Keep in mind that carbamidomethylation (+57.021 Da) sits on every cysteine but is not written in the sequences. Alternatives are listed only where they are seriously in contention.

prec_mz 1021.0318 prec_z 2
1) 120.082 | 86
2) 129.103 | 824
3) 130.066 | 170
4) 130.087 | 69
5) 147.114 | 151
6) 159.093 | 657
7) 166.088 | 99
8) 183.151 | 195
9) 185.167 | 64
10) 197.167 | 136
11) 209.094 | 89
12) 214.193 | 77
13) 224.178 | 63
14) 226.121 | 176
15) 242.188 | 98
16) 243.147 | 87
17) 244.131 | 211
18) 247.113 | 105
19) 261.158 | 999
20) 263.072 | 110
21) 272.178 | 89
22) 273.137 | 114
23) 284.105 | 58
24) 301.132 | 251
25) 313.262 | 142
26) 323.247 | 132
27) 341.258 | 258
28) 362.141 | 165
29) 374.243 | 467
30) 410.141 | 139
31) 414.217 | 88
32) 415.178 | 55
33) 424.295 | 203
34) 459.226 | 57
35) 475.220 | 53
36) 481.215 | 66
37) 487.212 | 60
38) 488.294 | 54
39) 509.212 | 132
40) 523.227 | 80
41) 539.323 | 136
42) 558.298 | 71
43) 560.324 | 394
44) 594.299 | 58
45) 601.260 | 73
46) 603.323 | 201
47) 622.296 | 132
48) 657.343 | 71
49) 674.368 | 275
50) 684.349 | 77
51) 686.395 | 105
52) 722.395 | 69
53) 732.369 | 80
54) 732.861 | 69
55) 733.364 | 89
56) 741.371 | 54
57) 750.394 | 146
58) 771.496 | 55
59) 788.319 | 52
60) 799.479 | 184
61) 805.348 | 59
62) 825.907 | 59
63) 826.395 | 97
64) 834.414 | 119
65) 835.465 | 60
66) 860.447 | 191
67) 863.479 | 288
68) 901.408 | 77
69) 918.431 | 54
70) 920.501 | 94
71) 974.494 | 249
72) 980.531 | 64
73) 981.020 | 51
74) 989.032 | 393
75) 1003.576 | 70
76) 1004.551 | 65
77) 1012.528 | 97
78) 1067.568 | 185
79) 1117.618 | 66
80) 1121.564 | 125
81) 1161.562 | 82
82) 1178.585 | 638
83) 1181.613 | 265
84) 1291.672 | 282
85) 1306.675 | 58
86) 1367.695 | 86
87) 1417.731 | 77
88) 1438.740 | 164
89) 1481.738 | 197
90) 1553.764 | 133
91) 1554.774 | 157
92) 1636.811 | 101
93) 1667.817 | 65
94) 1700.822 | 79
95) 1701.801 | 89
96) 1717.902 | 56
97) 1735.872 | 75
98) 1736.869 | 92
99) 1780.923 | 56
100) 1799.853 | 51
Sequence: KIVM(ox)DFLGFNWNWINK
Conf.: almost certain, 99%
Elemental formula: C98H141N23O23S
Backbone bonds with an ion: 14 of 15
Species: Homo sapiens
Neutral mass: 2040.049 Da
Residues whose order the peaks leave open: K1-I2
Fragment matches:
imm F	120.08
y_1-H2O+	129.10
y_1-NH3+	130.09
y_1+	147.11
imm W	159.09
a_2+	214.19
b_2-H2O+	224.18
b_2+	242.19
y_2-H2O+	243.15
y_2-NH3+	244.13
internal VM(ox)	247.11
y_2+	261.16
internal M(ox)D	263.07
internal NW-CO	273.14
internal NW	301.13
a_3+	313.26
b_3-H2O+	323.25
b_3+	341.26
internal VM(ox)D	362.14
y_3+	374.24
internal M(ox)DF	410.14
internal NWI	414.22
internal NWN	415.18
b_4-CH4SO+	424.30
internal WNW	487.21
b_4+	488.29
internal VM(ox)DF	509.21
internal M(ox)DFL	523.23
b_5-CH4SO+	539.32
y_4+	560.32
internal NWNW	601.26
b_5+	603.32
y_5-NH3+	657.34
y_5+	674.37
b_11++	684.35
b_6-CH4SO+	686.40
a_6+	722.40
b_12-NH3++	732.86
b_6-NH3+	733.36
b_12++	741.37
b_6+	750.39
b_7-CH4SO+	799.48
b_13-NH3++	825.91
b_13++	834.41
y_6+	860.45
b_7+	863.48
b_8+	920.50
y_7+	974.49
prec-CH4SO++	989.03
b_9-CH4SO+	1003.58
b_9+	1067.57
b_10-CH4SO+	1117.62
y_8+	1121.56
y_9-NH3+	1161.56
y_9+	1178.59
b_10+	1181.61
y_10+	1291.67
b_11+	1367.70
b_12-CH4SO+	1417.73
y_11+	1438.74
b_12+	1481.74
y_12+	1553.76
y_12+ M+1	1554.77
y_13-CH4SO+	1636.81
b_13+	1667.82
y_14-CH4SO+	1735.87
y_14-CH4SO+ M+1	1736.87

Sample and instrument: Organism(s): Homo sapiens. Proteolysis: trypsin. Tandem mass spectra were obtained by HCD.